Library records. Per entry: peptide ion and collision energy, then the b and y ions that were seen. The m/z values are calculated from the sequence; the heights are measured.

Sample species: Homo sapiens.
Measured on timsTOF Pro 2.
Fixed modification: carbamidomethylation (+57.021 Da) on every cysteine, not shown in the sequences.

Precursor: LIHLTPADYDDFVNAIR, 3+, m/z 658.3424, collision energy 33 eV
338.213 <60> <b6^2+>;
359.240 <54> <y3>;
364.234 <85> <b3>;
431.245 <53> <b8^2+>;
473.283 <100> <y4>;
477.318 <39> <b4>;
512.777 <51> <b9^2+>;
572.352 <63> <y5>;
578.366 <49> <b5>;
627.804 <47> <b11^2+>;
675.419 <33> <b6>;
719.420 <47> <y6>;
746.456 <68> <b7>;
834.447 <69> <y7>;
861.483 <33> <b8>;
949.474 <47> <y8>;
1112.537 <35> <y9>;
1227.564 <33> <y10>;
1254.600 <46> <b11>;
1401.668 <36> <b12>

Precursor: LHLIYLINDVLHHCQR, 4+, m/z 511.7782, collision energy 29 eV
364.234 <52> <b3>;
425.709 <100> <y6^2+>;
475.243 <97> <y7^2+>;
589.778 <87> <y9^2+>;
600.267 <43> <y4>;
640.382 <38> <b5>;
737.326 <61> <y5>;
784.394 <94> <y12^2+>;
850.410 <30> <y6>;
949.478 <29> <y7>;
1064.505 <53> <y8>

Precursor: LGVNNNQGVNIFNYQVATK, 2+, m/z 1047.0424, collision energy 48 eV
319.198 <28> <y3>;
418.266 <37> <y4>;
498.267 <32> <b5>;
546.325 <100> <y5>;
612.310 <47> <b6>;
709.388 <68> <y6>;
740.369 <49> <b7>;
823.431 <42> <y7>;
896.458 <11> <b9>;
970.499 <61> <y8>;
1083.583 <33> <y9>;
1123.585 <45> <b11>;
1197.626 <19> <y10>;
1296.695 <42> <y11>;
1353.716 <32> <y12>

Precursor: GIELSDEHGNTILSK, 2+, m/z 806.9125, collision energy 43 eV
347.229 <33> <y3>;
413.239 <75> <b4>;
460.313 <100> <y4>;
561.361 <55> <y5>;
675.404 <60> <y6>;
732.425 <69> <y7>;
744.341 <52> <b7>;
869.484 <39> <y8>;
881.400 <68> <b8>;
938.421 <75> <b9>;
998.527 <32> <y9>;
1052.464 <56> <b10>;
1113.553 <40> <y10>;
1200.585 <41> <y11>;
1266.596 <86> <b12>